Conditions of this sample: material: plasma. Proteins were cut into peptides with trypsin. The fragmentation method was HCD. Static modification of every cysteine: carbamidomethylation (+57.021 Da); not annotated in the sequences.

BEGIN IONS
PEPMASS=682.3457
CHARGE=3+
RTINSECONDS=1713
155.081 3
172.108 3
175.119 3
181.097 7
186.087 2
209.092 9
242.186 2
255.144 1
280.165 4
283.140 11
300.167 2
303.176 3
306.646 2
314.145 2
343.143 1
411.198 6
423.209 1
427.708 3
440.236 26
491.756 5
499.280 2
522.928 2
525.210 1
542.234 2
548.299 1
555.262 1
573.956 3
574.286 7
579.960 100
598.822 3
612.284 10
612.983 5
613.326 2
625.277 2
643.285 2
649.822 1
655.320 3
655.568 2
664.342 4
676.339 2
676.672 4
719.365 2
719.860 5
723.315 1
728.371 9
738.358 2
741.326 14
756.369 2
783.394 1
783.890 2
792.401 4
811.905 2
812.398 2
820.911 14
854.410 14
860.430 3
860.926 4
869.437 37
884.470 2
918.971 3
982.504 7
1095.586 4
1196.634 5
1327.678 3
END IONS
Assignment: [-17.0265]-QPVPGQQMTLKIEGDHGAR - confident, 99%
PTMs: cyclisation to pyroglutamate on the N-terminus | Formula: C87H141N27O28S | Calculated mass: 2044.0160 Da | Mass error: -0.4 ppm | Share of listed intensity explained: 90% | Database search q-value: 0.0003
Marked peaks:
155.081: internal PG
175.119: y1
181.097: a2
186.087: internal GQ
209.092: b2
242.186: internal LK
280.165: a3
283.140: internal PGQ
303.176: y3
306.646: y6++
314.145: internal GQQ
411.198: internal PGQQ
423.209: y4-NH3
427.708: y8++
440.236: y4
491.756: y9++
548.299: y10++
555.262: y5
579.960: y16+++
598.822: y11++
612.284: y6
612.983: y17+++
643.285: internal PGQQMT
664.342: y12++
676.339: p-H2O+++
676.672: p-NH3+++
719.365: y13-H2O++
719.860: y13-NH3++
723.315: y7-H2O
728.371: y13++
741.326: y7
783.394: y14-H2O++
783.890: y14-NH3++
792.401: y14++
811.905: y15-H2O++
812.398: y15-NH3++
820.911: y15++
854.410: y8
860.430: y16-H2O++
860.926: y16-NH3++
869.437: y16++
918.971: y17++
982.504: y9
1095.586: y10
1196.634: y11
1327.678: y12